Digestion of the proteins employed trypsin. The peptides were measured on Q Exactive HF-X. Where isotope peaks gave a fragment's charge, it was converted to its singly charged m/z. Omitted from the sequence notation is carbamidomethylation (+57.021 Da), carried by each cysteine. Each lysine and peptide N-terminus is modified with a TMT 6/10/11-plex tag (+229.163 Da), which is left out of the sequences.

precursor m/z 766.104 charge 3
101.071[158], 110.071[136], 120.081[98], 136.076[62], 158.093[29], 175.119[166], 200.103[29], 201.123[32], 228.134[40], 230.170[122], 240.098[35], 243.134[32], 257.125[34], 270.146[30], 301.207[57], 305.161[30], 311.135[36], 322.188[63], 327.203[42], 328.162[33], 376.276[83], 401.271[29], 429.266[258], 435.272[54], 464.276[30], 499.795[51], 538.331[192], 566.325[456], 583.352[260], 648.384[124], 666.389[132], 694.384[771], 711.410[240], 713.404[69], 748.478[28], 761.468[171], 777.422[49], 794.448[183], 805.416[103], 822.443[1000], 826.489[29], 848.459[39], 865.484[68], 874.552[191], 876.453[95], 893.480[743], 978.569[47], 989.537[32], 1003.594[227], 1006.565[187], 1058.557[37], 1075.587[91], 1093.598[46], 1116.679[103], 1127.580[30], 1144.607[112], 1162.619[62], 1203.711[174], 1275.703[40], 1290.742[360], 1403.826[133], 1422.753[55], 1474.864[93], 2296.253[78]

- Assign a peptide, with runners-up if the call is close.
  AQHQQALSSLELLNVLFR
P(correct): 99%
Next best: none in contention

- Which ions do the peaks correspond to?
  imm Q 101.071; imm H 110.071; imm F 120.081; y1-NH3 158.093; y1 175.119; int(QA) 200.103; int(LS) 201.123; int(LN) 228.134; tag ion 230.170; int(LE) 243.134; int(QQ) 257.125; b1 301.207; y2-NH3 305.161; y2 322.188; int(LNV) 327.203; int(QQA) 328.162; a2 401.271; b2 429.266; y3 435.272; a3 538.331; b3 566.325; y5 648.384; a4 666.389; b4 694.384; y6 761.468; a5 794.448; b5-NH3 805.416; b5 822.443; a6 865.484; y7 874.552; b6-NH3 876.453; b6 893.480; a7 978.569; b7-NH3 989.537; y8 1003.594; b7 1006.565; b8-H2O 1075.587; b8 1093.598; y9 1116.679; b9-H2O 1162.619; y10 1203.711; b10-H2O 1275.703; y11 1290.742; y12 1403.826; b11 1422.753; y13 1474.864

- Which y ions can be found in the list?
  y1, y2, y3, y5, y6, y7, y8, y9, y10, y11, y12 and y13.

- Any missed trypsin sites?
  No.